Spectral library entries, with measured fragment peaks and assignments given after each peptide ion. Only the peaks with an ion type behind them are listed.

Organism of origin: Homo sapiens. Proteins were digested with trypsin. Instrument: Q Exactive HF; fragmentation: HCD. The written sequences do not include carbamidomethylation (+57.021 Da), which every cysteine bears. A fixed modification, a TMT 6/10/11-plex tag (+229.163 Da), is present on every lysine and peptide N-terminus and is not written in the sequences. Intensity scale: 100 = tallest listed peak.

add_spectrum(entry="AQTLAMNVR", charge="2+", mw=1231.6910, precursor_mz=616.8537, moz=np.array([112.087, 158.092, 175.119, 230.170, 257.161, 273.212, 274.187, 301.207, 371.204, 401.271, 429.266, 502.319, 512.303, 519.271, 530.314, 590.308, 625.388, 643.398, 686.440, 703.391, 714.435, 804.439, 845.476, 932.497, 959.518]), height=np.array([5, 13, 38, 100, 6, 14, 7, 17, 8, 4, 15, 5, 6, 4, 32, 8, 4, 34, 4, 8, 51, 10, 15, 10, 17]), assignment=["Imm-R-NH3", "y1-NH3+", "y1+", "whole tag", "y2-NH3+", "a1+", "y2+", "b1+", "y3-NH3+", "a2+", "b2+", "a3+", "b3-H2O+", "y4+", "b3+", "y5+", "b4-H2O+", "b4+", "a5+", "y6+", "b5+", "y7+", "b6+", "y8+", "b7+"])
Assignment confidence: 0.99

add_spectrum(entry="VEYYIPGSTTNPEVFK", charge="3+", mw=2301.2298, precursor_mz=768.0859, moz=np.array([120.081, 136.076, 155.082, 199.108, 212.103, 216.098, 224.103, 227.103, 230.170, 242.114, 301.244, 326.171, 329.238, 376.276, 430.286, 458.281, 523.344, 558.252, 593.350, 621.345, 622.413, 733.444, 751.410, 751.455, 756.413, 784.408, 848.508, 869.497, 897.492, 962.552]), height=np.array([10, 23, 18, 16, 4, 3, 8, 24, 47, 11, 8, 7, 13, 37, 5, 39, 53, 4, 13, 68, 31, 7, 3, 14, 28, 100, 39, 10, 46, 4]), assignment=["Imm-F", "Imm-Y", "int(PG)", "int(PE-CO)", "int(NP)", "int(TN)", "int(PGS-H2O)", "int(PE)", "whole tag", "int(PGS)", "a1+", "int(PEV)", "b1+", "y1+", "a2+", "b2+", "y2+", "int(PGSTTN)", "a3+", "b3+", "y3+", "y4-H2O+", "y12-NH3++", "y4+", "a4+", "b4+", "y5+", "a5+", "b5+", "y6+"])
Assignment confidence: 0.99

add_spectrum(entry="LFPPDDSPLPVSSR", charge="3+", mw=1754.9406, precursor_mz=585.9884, moz=np.array([120.081, 157.097, 158.092, 167.081, 169.134, 175.119, 183.149, 185.092, 197.128, 211.144, 230.170, 273.155, 284.160, 310.139, 315.259, 328.114, 332.156, 343.254, 349.183, 425.166, 448.251, 462.327, 490.323, 528.278, 545.304, 658.388, 755.440, 799.454, 842.472, 914.483, 983.505, 1001.515]), height=np.array([36, 10, 7, 5, 23, 15, 24, 5, 11, 6, 65, 6, 5, 8, 17, 6, 9, 48, 13, 18, 10, 13, 100, 9, 78, 9, 28, 8, 6, 10, 10, 5]), assignment=["Imm-F", "int(SP-CO)", "y1-NH3+", "int(SP-H2O)", "int(PV-CO)", "y1+", "int(PL-CO)", "int(SP)", "int(PV)", "int(PL)", "whole tag", "y5++", "int(PVS)", "int(PPD)", "a1+", "int(PDD)", "y3-NH3+", "b1+", "y3+", "int(PPDD)", "y4+", "a2+", "b2+", "y5-NH3+", "y5+", "y6+", "y7+", "b5+", "y8+", "b6+", "b7-H2O+", "b7+"])
Assignment confidence: 0.99

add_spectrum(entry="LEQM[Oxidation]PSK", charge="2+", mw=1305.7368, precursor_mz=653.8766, moz=np.array([230.170, 315.259, 343.254, 376.276, 444.302, 463.307, 472.297, 560.361, 572.361, 600.356, 621.876, 643.398, 683.392, 771.456, 867.473, 900.498]), height=np.array([100, 21, 26, 19, 14, 7, 38, 55, 22, 38, 94, 31, 20, 11, 3, 14]), assignment=["whole tag", "a1+", "b1+", "y1+", "a2+", "y2+", "b2+", "y3+", "a3+", "b3+", "precursor-CH4SO++", "y4-CH4SO+", "b4-CH4SO+", "y5-CH4SO+", "b6-CH4SO+", "y6-CH4SO+"])
Assignment confidence: 0.98

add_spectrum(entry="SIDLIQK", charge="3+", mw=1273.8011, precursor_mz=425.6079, moz=np.array([230.170, 244.157, 289.207, 317.202, 376.275, 402.291, 430.286, 486.324, 487.308, 504.334, 545.313, 617.419, 630.402, 658.397]), height=np.array([22, 3, 2, 8, 28, 3, 7, 4, 14, 28, 100, 1, 5, 16]), assignment=["whole tag", "y2-NH3++", "a1+", "b1+", "y1+", "a2+", "b2+", "y2-H2O+", "y2-NH3+", "y2+", "b3+", "y3+", "a4+", "b4+"])
Assignment confidence: 0.85
Close rivals: SIDLLQK 0.05; SIDILQK 0.05